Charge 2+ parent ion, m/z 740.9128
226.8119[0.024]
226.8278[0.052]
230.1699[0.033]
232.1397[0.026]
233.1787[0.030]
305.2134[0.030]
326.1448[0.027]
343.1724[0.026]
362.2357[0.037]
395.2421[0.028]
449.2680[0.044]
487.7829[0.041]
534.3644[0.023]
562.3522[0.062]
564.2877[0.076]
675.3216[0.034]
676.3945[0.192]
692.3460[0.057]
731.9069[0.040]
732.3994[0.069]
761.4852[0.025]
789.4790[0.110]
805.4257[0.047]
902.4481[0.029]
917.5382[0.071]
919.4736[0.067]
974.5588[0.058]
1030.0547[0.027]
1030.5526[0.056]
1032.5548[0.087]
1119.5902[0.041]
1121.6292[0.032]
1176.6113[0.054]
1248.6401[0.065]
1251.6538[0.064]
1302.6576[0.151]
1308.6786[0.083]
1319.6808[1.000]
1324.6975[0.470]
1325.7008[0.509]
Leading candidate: (tmtpro)-GSLNIQGFQGR, 0.99
Error: -0.6 ppm
Explained intensity: 32%
Bonds covered: 9 of 10
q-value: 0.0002
Source protein: DUF4097 domain-containing protein (Bd2093, Q6MLC0)
Protein's organism: Bdellovibrio bacteriovorus
Observed mass: 1479.811 Da
Residues the ladder does not order: G10-R11
Peak assignments:
232.1397	y2
564.2877	y5
692.3460	y6
805.4257	y7
919.4736	y8
1032.5548	y9
1119.5902	y10
362.2357	b1
449.2680	b2
562.3522	b3
676.3945	b4
789.4790	b5
917.5382	b6
974.5588	b7
1121.6292	b8
343.1724	y3-NH3
675.3216	y6-NH3
902.4481	y8-NH3
761.4852	a5
731.9069	prec-H2O(2+)
732.3994	prec-NH3(2+)
305.2134	whole tag

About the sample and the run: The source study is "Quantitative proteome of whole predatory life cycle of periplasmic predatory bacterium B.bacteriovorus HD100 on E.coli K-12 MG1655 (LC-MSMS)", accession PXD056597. Derived from Bdellovibrio bacteriovorus HD100. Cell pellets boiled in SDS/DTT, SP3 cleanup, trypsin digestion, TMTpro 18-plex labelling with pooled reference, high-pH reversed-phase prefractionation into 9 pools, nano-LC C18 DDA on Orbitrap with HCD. The sample: strain: HD100 and K-12 MG1655; material: cell pellet; genotype: wild type; medium: Ca/HEPES buffer. Proteins were digested with trypsin. Spectra from Orbitrap Fusion Lumos.